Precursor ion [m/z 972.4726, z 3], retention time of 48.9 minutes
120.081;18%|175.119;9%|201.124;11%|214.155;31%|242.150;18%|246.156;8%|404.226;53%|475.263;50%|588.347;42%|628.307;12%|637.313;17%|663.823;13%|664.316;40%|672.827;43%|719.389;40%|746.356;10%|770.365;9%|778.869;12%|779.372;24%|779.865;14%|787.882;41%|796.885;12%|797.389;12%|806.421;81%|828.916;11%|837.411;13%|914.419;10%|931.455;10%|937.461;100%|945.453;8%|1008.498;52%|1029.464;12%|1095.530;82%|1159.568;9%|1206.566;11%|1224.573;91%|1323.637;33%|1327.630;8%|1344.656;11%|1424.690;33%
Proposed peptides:
1) QIAEDKM(+15.99)VDLNAFTVESAMSMIAGTAR (almost certain, 99%)
Modifications: oxidation on M7
Molecular formula: C122H203N33O43S3
Precursor error: +2.9 ppm
Intensity explained: 93%
Backbone bonds with an ion: 18 of 26
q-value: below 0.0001
Protein match: Large ribosomal subunit protein uL11 (rplK, F0RA34)
Location: 107-133
Residues the ladder does not order: Q1-I2, A3-V8, D9-L10, G24-T25
What each peak is:
120.081;18% [imm F]|175.119;9% [y1]|201.124;11% [int TV]|214.155;31% [a2]|242.150;18% [b2]|246.156;8% [y2]|404.226;53% [y4]|475.263;50% [y5]|588.347;42% [y6]|628.307;12% [b11-H2O(2+)]|637.313;17% [b11(2+)]|663.823;13% [b12-H2O(2+)]|664.316;40% [b12-NH3(2+)]|672.827;43% [b12(2+)]|719.389;40% [y7]|746.356;10% [b13(2+)]|770.365;9% [?]|778.869;12% [?]|779.372;24% [?]|779.865;14% [?]|787.882;41% [b14-H2O(2+)]|796.885;12% [b14(2+)]|797.389;12% [b14(2+) 13C]|806.421;81% [y8]|828.916;11% [?]|837.411;13% [b15-H2O(2+)]|914.419;10% [?]|931.455;10% [b8]|937.461;100% [y9]|945.453;8% [b17-H2O(2+)]|1008.498;52% [y10]|1029.464;12% [b9-NH3]|1095.530;82% [y11]|1159.568;9% [b10]|1206.566;11% [y12-H2O]|1224.573;91% [y12]|1323.637;33% [y13]|1327.630;8% [b12-NH3]|1344.656;11% [b12]|1424.690;33% [y14]

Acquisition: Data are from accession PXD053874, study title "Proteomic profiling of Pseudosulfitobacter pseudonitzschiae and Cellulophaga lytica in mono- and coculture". Species listed for the study: Cellulophaga lytica and Pseudosulfitobacter pseudonitzschiae. Experimental condition: material: cells from agar colonies; medium: RMAR agar (1.2% agar). Cleavage enzyme: trypsin. Precursors were fragmented using HCD; instrument: Orbitrap Exploris 480.